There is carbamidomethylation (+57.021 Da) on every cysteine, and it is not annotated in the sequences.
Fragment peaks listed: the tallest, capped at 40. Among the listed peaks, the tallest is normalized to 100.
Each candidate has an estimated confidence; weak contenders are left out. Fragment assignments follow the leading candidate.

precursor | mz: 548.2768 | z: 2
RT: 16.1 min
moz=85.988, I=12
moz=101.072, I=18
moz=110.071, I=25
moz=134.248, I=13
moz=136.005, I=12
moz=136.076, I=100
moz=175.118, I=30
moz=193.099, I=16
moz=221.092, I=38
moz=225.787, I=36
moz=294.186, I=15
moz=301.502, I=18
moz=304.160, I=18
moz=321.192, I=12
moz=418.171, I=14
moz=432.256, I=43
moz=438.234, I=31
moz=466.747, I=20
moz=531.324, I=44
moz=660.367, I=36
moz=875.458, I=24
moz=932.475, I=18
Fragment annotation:
y_1	175.118
y_2	304.160
y_3	432.256
y_4	531.324
y_5	660.367
y_7	875.458
y_7++	438.234
y_8	932.475
y_8++	466.747
b_2	221.092
b_4-H2O	418.171
a_2	193.099
imm. Q	101.072
imm. Y	136.076
Top hit: YGSQEVKER [99%]
PTMs: none
Elemental formula: C46H74N14O17
Calculated mass: 1094.5356 Da
Share of listed intensity explained: 76%
Bonds covered: 7 of 8
Protein match: Acyl-CoA dehydrogenase family protein (OGH68_34460, A0ABY6IGC8)
Residues: 90-98
Order taken from the database: S3-Q4

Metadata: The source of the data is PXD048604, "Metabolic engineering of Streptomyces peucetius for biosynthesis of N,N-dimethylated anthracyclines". Origin (species): Streptomyces peucetius subsp. caesius. Enzymatic digestion was performed using trypsin. Mass spectrometer Q Exactive HF, fragmentation HCD.